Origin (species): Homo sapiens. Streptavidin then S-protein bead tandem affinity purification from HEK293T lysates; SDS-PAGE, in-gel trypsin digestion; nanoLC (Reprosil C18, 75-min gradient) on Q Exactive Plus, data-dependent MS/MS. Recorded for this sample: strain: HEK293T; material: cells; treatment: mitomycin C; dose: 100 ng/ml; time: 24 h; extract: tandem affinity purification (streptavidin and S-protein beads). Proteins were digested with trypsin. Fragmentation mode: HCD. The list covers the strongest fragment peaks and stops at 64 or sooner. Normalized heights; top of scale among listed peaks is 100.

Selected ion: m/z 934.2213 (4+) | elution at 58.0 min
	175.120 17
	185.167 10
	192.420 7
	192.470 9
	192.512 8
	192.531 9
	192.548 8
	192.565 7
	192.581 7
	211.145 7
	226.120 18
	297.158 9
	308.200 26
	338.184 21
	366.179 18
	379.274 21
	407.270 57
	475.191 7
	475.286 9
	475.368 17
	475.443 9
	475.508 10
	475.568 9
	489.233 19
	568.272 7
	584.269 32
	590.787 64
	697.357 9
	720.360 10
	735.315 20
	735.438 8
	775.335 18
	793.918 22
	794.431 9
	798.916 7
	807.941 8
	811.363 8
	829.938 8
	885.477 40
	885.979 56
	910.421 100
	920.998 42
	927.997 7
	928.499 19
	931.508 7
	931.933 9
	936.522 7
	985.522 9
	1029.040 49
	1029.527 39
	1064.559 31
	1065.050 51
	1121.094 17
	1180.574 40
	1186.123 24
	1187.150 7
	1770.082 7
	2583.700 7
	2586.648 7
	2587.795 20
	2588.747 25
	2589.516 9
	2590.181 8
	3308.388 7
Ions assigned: b9 910.421, y15^2+ 13C 885.979, y18^2+ 1029.040, y16^2+ 920.998, y15^2+ 885.477, y19^2+ 1064.559, y2 338.184, int PGA 226.120, y20^2+ 1121.094, y1 175.120, int PGAA 297.158, y17^2+ 985.522, b8 811.363, y13-17^2+ 798.916
Call: EPPGEETAVPGAASAELASEAGVQQQPLELRPGEYR
Reliability: 0.90
Elemental formula: C160H253N45O58
Calculated mass: 3732.8231 Da
Share of listed intensity explained: 35%
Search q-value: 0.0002
Source protein: Structure-specific endonuclease subunit MUS81 (MUS81, Q96NY9)
Taxon: Homo sapiens
Observed mass: 3732.856 Da
Residues whose order the peaks leave open: E1-A8, P10-E16, G22-E34